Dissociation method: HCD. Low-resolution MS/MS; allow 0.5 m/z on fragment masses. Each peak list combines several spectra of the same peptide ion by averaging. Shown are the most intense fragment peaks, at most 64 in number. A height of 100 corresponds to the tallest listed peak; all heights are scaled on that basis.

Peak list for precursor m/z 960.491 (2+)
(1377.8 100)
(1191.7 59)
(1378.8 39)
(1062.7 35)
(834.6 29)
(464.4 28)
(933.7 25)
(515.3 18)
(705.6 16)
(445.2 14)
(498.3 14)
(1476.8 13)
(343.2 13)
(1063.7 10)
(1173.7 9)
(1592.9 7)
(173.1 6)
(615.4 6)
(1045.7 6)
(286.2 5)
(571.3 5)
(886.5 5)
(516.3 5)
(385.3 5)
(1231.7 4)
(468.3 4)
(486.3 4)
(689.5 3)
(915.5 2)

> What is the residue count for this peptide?
Peptide length = 16 residues.

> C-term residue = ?
Lysine, written K.

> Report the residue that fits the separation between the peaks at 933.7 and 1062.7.
Spacing 129.0 -> glutamate (E), residue mass 129.0.

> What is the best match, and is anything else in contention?
LSQDVWEEVEQLAFVK
Reliability: very high

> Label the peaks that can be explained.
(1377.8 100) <y11>
(1191.7 59) <y10>
(1378.8 39) <y11 iso1>
(1062.7 35) <y9>
(834.6 29) <y7>
(464.4 28) <y4>
(933.7 25) <y8>
(515.3 18) <a5>
(705.6 16) <y6>
(445.2 14) <?>
(498.3 14) <?>
(1476.8 13) <y12>
(343.2 13) <?>
(1063.7 10) <y9 iso1>
(1173.7 9) <y10-18>
(1592.9 7) <?>
(173.1 6) <a2>
(615.4 6) <?>
(1045.7 6) <y9-17>
(286.2 5) <?>
(571.3 5) <?>
(886.5 5) <?>
(516.3 5) <?>
(385.3 5) <?>
(1231.7 4) <?>
(468.3 4) <?>
(486.3 4) <?>
(689.5 3) <y11(2+)>
(915.5 2) <y8-18>